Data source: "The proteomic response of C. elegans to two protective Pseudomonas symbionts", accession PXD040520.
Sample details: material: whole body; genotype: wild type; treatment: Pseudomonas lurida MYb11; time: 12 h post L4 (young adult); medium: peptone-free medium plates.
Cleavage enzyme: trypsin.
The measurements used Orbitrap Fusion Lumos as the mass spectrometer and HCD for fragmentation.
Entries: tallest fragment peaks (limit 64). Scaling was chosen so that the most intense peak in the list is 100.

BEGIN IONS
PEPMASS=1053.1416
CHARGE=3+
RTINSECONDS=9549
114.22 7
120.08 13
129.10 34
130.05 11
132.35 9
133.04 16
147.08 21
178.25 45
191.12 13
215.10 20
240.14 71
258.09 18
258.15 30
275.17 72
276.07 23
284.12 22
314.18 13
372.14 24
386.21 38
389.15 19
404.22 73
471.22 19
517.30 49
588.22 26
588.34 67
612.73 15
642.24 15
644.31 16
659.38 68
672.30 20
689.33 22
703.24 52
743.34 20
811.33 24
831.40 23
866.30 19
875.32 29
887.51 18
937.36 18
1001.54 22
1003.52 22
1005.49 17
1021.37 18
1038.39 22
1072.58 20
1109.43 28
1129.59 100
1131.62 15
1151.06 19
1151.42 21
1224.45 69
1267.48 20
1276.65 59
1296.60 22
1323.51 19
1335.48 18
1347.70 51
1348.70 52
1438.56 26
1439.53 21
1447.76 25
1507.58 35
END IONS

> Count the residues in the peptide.
Its length is 29 residues.

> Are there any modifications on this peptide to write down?
Yes, it is modified: carbamidomethylation on C4 and carbamidomethylation on C14.

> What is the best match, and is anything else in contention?
TAPC(+57.02)NSEDYADVDC(+57.02)LVAFGADNIAAIEKQ
Probability correct: 99%

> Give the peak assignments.
imm. F (120.08), y1-NH3 (130.05), imm. C(cam) (133.04), y1 (147.08), internal DV (215.10), internal PC(+57.02) (258.09), y2-NH3 (258.15), y2 (275.17), internal DC(+57.02) (276.07), y3-H2O (386.21), internal DC(+57.02)L (389.15), y3 (404.22), y4 (517.30), y5 (588.34), y6 (659.38), internal PC(+57.02)NSED (703.24), b8 (875.32), y9 (1001.54), b9-NH3 (1021.37), b9 (1038.39), y10 (1072.58), b10 (1109.43), y11 (1129.59), b11 (1224.45), y12 (1276.65), b12 (1323.51), y13 (1347.70), y13 iso1 (1348.70), b13 (1438.56)